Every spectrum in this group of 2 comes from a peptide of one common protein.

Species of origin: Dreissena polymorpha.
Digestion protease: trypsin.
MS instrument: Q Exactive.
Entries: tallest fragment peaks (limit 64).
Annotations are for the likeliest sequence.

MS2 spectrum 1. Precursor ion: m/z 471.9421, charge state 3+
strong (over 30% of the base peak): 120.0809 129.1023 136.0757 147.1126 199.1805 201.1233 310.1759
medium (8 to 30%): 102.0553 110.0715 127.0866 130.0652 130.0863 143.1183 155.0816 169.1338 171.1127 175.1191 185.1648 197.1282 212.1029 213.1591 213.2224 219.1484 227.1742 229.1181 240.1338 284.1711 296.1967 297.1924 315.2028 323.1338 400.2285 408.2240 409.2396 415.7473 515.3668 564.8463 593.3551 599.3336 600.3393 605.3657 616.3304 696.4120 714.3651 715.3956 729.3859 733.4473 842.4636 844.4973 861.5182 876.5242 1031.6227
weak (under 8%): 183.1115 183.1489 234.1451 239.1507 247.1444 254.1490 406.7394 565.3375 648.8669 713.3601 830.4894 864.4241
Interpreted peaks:
y1 +K: 147.1126
y2 +Y: 310.1759
y3 +V: 409.2396
y5 +PV: 605.3657
y7 +QK: 861.5182
y9 +GI: 1031.6227
y10++ +P: 564.8463
y11++ +G: 593.3551
b2 +VE: 229.1181
y1-H2O: 129.1023
y1-NH3: 130.0863
y7-NH3: 844.4973
y12-H2O++: 648.8669
a2: 201.1233
int GPG: 212.1029
int PVV: 296.1967
Imm-E: 102.0553
Imm-Y: 136.0757
Putative peptide: VEGPGIQKPVVYK 0.99

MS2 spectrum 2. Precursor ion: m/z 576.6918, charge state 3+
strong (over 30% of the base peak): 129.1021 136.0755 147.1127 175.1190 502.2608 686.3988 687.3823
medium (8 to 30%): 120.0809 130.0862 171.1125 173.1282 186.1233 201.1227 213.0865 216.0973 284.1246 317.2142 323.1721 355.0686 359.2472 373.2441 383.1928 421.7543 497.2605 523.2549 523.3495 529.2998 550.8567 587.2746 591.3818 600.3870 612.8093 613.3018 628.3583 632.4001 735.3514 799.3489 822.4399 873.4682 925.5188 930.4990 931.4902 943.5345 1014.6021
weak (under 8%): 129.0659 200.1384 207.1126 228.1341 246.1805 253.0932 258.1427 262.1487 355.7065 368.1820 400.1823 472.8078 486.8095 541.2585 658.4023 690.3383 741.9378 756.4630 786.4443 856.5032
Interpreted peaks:
y1 +K: 147.1127
y2 +V: 246.1805
y3 +A: 317.2142
y5 +PD: 529.2998
y6 +V: 628.3583
y7 +K: 756.4630
b5: 632.4001
b6++ +L: 373.2441
b8++ +NI: 486.8095
b9++ +K: 550.8567
b10++ +V: 600.3870
b13++ +PDA: 741.9378
y1-H2O: 129.1021
y1-NH3: 130.0862
b7-NH3++: 421.7543
b10-H2O++: 591.3818
Putative peptide: LRKPHLNIKVPDAVK 0.99

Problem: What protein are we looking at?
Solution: Transglutaminase-like domain-containing protein (DPMN_169876, A0A9D4DXB5).

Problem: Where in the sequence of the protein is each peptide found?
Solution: LRKPHLNIKVPDAVK (672-686), VEGPGIQKPVVYK (712-724).

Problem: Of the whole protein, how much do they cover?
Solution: 4% (28 of 771 residues).